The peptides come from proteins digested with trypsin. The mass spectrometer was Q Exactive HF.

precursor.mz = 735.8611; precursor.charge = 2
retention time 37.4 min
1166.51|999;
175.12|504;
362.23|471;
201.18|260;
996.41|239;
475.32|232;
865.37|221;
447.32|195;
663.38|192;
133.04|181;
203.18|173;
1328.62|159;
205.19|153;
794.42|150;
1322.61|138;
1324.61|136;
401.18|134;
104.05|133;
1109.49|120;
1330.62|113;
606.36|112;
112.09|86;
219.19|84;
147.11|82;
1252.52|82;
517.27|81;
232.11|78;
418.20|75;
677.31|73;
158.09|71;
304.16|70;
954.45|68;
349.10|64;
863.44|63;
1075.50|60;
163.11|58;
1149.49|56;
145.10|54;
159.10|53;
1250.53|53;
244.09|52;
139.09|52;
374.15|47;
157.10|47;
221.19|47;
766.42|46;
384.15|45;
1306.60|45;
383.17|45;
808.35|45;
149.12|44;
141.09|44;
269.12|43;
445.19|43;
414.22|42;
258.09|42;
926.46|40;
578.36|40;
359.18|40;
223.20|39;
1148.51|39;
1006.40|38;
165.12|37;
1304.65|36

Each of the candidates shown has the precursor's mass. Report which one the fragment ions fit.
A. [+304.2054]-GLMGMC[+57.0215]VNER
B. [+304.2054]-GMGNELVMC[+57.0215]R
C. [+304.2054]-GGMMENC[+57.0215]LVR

Candidate A.

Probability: 99%
Fragment assignments:
mz,ion
104.05,Imm-M
112.09,Imm-R-NH3
133.04,Imm-C(cam)
158.09,y1-NH3+
175.12,y1+
244.09,internal NE
304.16,y2+
349.10,internal GMC[+57.0215]
362.23,b1+
374.15,internal C[+57.0215]VN
401.18,y3-NH3+
418.20,y3+
447.32,a2+
475.32,b2+
517.27,y4+
578.36,a3+
606.36,b3+
663.38,b4+
677.31,y5+
766.42,a5+
794.42,b5+
808.35,y6+
865.37,y7+
926.46,a6+
954.45,b6+
996.41,y8+
1109.49,y9+